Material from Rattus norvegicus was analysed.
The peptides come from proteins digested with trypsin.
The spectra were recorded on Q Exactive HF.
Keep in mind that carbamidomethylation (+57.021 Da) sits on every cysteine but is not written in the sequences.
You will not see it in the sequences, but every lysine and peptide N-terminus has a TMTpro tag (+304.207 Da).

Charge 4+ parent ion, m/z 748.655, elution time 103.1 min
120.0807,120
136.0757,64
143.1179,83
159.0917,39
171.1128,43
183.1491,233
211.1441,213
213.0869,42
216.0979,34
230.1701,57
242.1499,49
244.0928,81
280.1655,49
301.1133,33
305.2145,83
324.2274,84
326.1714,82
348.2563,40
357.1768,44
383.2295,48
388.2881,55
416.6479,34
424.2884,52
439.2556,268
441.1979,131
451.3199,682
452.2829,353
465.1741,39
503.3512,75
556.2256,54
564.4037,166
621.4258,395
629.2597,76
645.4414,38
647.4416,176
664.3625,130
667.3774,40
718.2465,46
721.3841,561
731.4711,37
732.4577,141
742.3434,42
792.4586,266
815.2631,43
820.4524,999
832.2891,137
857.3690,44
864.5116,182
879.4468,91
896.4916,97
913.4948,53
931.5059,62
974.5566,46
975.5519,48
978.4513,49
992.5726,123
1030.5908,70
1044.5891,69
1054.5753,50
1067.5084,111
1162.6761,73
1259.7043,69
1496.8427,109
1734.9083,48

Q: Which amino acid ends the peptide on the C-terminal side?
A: K, that is, lysine.

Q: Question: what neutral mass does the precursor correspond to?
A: M = (m/z − 1.00728) × 4 = 2990.591 Da.

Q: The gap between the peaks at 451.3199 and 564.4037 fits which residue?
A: The residue matching the gap of 113.0838 is leucine or isoleucine (L/I), residue mass 113.0841.

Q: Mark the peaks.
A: 451.3199: y1 | 564.4037: y2 | 621.4258: y3 | 864.5116: y5 | 992.5726: y6 | 1162.6761: y8 | 452.2829: b1 | 664.3625: b3 | 721.3841: b4 | 820.4524: b5 | 1030.5908: b7 | 731.4711: y4-H2O | 732.4577: y4-NH3 | 974.5566: y6-H2O | 975.5519: y6-NH3 | 424.2884: a1 | 792.4586: a5 | 143.1179: int GI-CO | 171.1128: int GI | 183.1491: int PL-CO | 211.1441: int PL | 213.0869: int PD | 216.0979: int QD-CO | 242.1499: int IQ | 244.0928: int QD | 301.1133: int DQG | 324.2274: int PLL | 326.1714: int LDP | 357.1768: int IQD | 439.2556: int PLLD | 441.1979: int DPID | 629.2597: int PIDDMG | 120.0807: F immonium | 305.2145: intact tag

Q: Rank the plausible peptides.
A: FPDGVPLLDPIDDMGIQDQGLK [confident, 99%]